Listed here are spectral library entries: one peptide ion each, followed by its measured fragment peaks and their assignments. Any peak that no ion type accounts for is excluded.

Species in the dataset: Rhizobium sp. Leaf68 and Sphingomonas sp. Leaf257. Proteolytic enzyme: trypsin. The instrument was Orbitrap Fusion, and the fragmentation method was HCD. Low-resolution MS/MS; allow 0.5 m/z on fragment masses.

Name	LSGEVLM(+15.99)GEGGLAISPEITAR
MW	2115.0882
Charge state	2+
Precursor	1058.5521
773.46 [100%] <y7>
686.47 [46%] <y6>
957.57 [32%] <y9>
774.38 [28%] <y7 M+1>
347.22 [26%] <y3>
369.23 [15%] <b4-H2O>
458.18 [15%] <a5>
387.18 [14%] <b4>
815.91 [14%] <y16++>
803.27 [14%] <b8>
175.13 [14%] <y1>
460.29 [13%] <y4>
755.38 [10%] <y7-H2O>
486.24 [8%] <b5>
//
P(correct): 0.99

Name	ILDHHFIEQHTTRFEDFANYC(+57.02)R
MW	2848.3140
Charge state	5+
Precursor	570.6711
674.32 [100%] <b16+++>
120.09 [67%] <immonium F>
612.33 [67%] <y4>
790.64 [58%] <y12++>
498.24 [43%] <y3>
859.15 [30%] <y13++>
1010.72 [30%] <b16++>
199.19 [28%] <a2>
739.98 [28%] <y11++>
335.10 [28%] <y2>
136.09 [27%] <immonium Y>
595.27 [22%] <y4-NH3>
683.35 [20%] <y5>
613.24 [20%] <y4 M+1>
175.09 [18%] <y1>
110.21 [18%] <immonium H>
830.41 [17%] <y6>
573.27 [16%] <y13+++>
598.25 [15%] <b5-H2O>
503.36 [13%] <b8++>
1044.24 [12%] <y16++>
//
P(correct): 0.99

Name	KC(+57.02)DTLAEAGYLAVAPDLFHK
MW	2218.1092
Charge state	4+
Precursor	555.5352
756.41 [100%] <y6>
136.11 [82%] <immonium Y>
827.45 [72%] <y7>
618.31 [71%] <b5>
378.82 [58%] <y6++>
757.42 [48%] <y6 M+1>
689.31 [44%] <b6>
926.64 [41%] <y8>
818.38 [37%] <b7>
284.16 [34%] <y2>
505.23 [34%] <b4>
828.43 [33%] <y7 M+1>
997.62 [29%] <y9>
544.44 [25%] <y4>
129.09 [21%] <y1-H2O>
619.28 [20%] <b5 M+1>
431.23 [19%] <y3>
998.58 [19%] <y9 M+1>
499.41 [16%] <y9++>
487.19 [15%] <b4-H2O>
927.61 [15%] <y8 M+1>
690.27 [15%] <b6 M+1>
659.41 [13%] <y5>
120.09 [13%] <immonium F>
409.83 [13%] <b7++>
272.13 [12%] <b2-NH3>
946.35 [11%] <b9>
809.49 [10%] <y7-H2O>
819.36 [10%] <b7 M+1>
506.26 [10%] <b4 M+1>
289.19 [10%] <b2>
//
P(correct): 0.99

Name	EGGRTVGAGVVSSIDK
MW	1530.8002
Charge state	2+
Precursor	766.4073
757.56 [100%] <precursor-H2O++>
129.13 [43%] <y1-H2O>
758.25 [38%] <precursor-NH3++>
262.10 [32%] <y2>
549.32 [30%] <y5>
702.11 [30%] <y15++>
884.52 [26%] <b10>
147.04 [25%] <y1>
768.42 [23%] <b9-NH3>
648.36 [19%] <y6>
983.60 [15%] <b11>
375.26 [14%] <y3>
550.27 [14%] <y5 M+1>
572.33 [13%] <a6>
244.19 [12%] <b3>
710.34 [11%] <b8-H2O>
932.50 [10%] <y10>
804.50 [9%] <y8>
226.01 [9%] <b3-H2O>
//
P(correct): 0.99